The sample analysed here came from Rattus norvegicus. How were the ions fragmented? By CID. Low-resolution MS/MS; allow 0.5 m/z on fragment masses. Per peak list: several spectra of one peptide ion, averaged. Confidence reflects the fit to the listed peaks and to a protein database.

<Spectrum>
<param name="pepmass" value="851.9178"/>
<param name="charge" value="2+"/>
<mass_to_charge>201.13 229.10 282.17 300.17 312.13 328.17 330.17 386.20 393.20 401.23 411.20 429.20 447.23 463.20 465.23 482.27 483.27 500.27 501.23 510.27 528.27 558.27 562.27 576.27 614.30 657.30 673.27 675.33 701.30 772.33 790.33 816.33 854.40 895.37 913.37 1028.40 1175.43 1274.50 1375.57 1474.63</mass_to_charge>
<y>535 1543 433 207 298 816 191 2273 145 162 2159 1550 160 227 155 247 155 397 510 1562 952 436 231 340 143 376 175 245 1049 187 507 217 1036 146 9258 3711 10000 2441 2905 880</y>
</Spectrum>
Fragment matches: y_10 = 1175.43, y_8 = 913.37, y_9 = 1028.40, y_12 = 1375.57, y_11 = 1274.50, y_3 = 386.20, b_4-H2O = 411.20, b_5-H2O = 510.27, b_4 = 429.20, b_2 = 229.10, y_6 = 701.30, b_5 = 528.27, y_13 = 1474.63, b_3 = 328.17, a_2 = 201.13, y_4 = 501.23, b_7 = 790.33, a_5 = 500.27, b_6-H2O = 657.30, b_6 = 675.33, y_7 = 816.33, a_3 = 300.17, b_7-H2O = 772.33, y_8-H2O = 895.37, y_5 = 614.30
Suggested sequence: VEVTVFDPDSLDPNR
Confidence in the match: 0.99
Other candidates: -
Monoisotopic mass: 1701.8210 Da
Share of listed intensity explained: 91%